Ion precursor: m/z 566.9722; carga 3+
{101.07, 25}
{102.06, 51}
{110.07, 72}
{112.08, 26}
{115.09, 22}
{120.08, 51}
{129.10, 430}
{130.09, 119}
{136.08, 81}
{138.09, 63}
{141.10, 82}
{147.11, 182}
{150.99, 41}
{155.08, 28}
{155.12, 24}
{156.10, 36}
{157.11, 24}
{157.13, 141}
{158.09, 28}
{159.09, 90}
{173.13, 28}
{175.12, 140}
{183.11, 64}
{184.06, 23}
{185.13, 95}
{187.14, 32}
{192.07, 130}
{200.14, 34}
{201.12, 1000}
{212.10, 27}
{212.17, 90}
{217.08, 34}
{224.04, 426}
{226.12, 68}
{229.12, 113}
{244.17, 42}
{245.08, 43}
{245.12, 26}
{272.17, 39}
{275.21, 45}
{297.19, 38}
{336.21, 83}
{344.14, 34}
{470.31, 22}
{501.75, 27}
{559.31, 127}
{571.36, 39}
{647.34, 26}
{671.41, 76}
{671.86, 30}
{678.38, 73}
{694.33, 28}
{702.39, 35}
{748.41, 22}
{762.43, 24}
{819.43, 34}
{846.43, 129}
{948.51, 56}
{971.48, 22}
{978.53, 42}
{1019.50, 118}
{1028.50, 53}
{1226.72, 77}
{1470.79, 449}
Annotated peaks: 147.11 = y1, 275.21 = y2, 571.36 = y6, 470.31 = y9++, 1226.72 = y12, 678.38 = y13++, 1470.79 = y14, 229.12 = b2, 344.14 = b3, 129.10 = y1-H2O, 130.09 = y1-NH3, 201.12 = a2, 226.12 = int(AGP), 297.19 = int(PAK), 102.06 = immonium E
Possible identities: {"DIDEATDRVIAGPAKK": "strong"}
Modified residues: none; Molecular formula: C72H123N21O26; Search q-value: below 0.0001; Protein: ATP-dependent zinc metalloprotease FtsH (ftsH, P37476); Taxon: Bacillus subtilis; Order not fixed by the main ion series: D1-I2, A5-D7, R8-I10, A11-A14

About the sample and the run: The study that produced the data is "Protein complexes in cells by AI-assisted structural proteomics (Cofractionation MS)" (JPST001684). Sample from Bacillus subtilis subsp. subtilis str. 168. The sample: strain: 168. Peptides were generated by digestion with trypsin. The data come from Q Exactive.